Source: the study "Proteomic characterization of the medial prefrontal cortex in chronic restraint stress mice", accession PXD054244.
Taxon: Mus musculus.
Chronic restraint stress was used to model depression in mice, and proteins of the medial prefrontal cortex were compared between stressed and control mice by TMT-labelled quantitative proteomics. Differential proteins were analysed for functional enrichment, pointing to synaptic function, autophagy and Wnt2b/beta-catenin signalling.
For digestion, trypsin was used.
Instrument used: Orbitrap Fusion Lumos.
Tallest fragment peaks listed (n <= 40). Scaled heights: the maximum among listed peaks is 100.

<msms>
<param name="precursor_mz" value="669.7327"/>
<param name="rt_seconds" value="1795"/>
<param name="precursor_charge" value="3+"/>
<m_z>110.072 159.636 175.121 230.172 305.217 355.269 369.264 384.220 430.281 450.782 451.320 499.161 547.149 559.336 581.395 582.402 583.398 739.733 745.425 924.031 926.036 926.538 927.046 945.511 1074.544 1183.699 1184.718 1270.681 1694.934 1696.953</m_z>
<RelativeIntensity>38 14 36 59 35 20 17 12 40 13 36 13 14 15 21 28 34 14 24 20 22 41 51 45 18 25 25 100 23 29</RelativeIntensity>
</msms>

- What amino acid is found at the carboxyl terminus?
  R = arginine.

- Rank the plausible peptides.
  [TMTpro]-K[TMTpro]PVEAESVEGVVR [99%]

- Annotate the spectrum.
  {"175.121": "y1", "430.281": "y4", "559.336": "y5", "745.425": "y7", "945.511": "y9", "1074.544": "y10", "1270.681": "y12", "369.264": "b1²⁺", "305.217": "cleaved tag"}